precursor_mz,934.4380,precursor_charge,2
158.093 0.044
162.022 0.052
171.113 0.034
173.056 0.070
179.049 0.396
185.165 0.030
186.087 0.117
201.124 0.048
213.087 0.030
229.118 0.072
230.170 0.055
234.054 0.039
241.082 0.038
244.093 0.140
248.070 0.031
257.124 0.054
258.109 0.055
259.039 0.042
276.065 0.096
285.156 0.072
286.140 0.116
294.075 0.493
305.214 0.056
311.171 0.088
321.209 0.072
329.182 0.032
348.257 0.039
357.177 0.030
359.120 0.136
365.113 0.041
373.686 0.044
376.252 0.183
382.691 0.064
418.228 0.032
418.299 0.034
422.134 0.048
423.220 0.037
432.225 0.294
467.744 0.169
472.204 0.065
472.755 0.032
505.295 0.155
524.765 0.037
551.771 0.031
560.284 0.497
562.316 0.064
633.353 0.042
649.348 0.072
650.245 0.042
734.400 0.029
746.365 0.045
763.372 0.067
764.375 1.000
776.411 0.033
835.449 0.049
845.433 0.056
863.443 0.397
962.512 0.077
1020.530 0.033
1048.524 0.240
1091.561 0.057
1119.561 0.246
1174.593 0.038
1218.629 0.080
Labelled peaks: 179.049 (y1 +C(+57.02)); 294.075 (y2 +D); 365.113 (y3 +A); 422.134 (y4 +G); 650.245 (y6 +LD); 376.252 (b1 +(+304.21)-A); 505.295 (b2 +E); 562.316 (b3 +G); 649.348 (b4 +S); 764.375 (b5 +D); 863.443 (b6 +V); 1048.524 (b8 +AN); 1119.561 (b9 +A); 1218.629 (b10 +V); 276.065 (y2-H2O); 746.365 (b5-H2O); 845.433 (b6-H2O); 348.257 (a1); 835.449 (a6); 1020.530 (a8); 1091.561 (a9); 158.093 (int(AN-CO)); 171.113 (int(VA)); 173.056 (int(DG)); 186.087 (int(AN)); 201.124 (int(LD-CO)); 229.118 (int(LD)); 244.093 (int(DGA)); 257.124 (int(ANA)); 285.156 (int(VAN)); 286.140 (int(DVA)); 357.177 (int(LDGA)); 359.120 (int(DGAD)); 305.214 (tag ion)
Candidate: (+304.21)-AEGSDVANAVLDGADC(+57.02) (99%)
Chemical formula: C69[13C]7H123N19[15N]2O31S
Theoretical neutral mass: 1866.8590 Da
Share of listed intensity explained: 69%
Protein match: Pyruvate kinase PKM (PKM, P14618)
Residues: 343-358
Species: Homo sapiens
Precursor neutral mass: 1866.861 Da
Specificity: one end was not made by the enzyme
Stretches of unproven order: A7-N8, L11-D12

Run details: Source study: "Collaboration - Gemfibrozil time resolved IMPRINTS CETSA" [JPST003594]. The specimen is from Homo sapiens. The sample: strain: PC3; fraction: 18. Digestion of the proteins employed trypsin. MS/MS on Q Exactive, fragmentation by HCD.